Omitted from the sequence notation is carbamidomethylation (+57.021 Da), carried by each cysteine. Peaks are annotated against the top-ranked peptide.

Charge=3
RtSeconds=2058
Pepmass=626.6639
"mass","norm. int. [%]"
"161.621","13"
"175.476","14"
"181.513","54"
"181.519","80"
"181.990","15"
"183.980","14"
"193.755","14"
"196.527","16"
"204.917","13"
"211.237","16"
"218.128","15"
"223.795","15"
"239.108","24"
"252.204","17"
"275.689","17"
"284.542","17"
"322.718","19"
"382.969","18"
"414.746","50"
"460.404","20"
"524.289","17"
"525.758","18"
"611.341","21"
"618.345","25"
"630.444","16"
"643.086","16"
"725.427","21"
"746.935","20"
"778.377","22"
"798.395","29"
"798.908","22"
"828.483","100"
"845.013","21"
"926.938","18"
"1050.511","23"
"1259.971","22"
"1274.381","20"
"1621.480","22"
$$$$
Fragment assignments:
1050.511: y10
525.758: y10(2+)
828.483: b7
414.746: b7(2+)
Peptide call: TWLRLSAGSVAACSRSR [60%]

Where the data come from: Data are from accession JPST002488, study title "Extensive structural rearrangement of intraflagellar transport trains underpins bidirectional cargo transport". Material from Chlamydomonas reinhardtii was analysed. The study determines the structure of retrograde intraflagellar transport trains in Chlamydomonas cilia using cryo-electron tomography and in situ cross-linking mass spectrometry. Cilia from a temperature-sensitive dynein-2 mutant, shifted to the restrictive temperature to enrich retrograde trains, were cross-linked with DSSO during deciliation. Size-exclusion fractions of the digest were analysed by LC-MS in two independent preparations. Conditions of this sample: strain: CC-4422 (dhc1b-3, mt+); genotype: dhc1b-3 temperature-sensitive dynein-2 heavy chain mutant; material: cilia; treatment: 34 °C for 10 hours, in situ DSSO cross-linking; medium: Tris-acetate-phosphate (TAP); extract: DSSO cross-linked peptides, size exclusion chromatography fraction; fraction: SEC B2. Digest: trypsin. Instrument = Orbitrap Eclipse.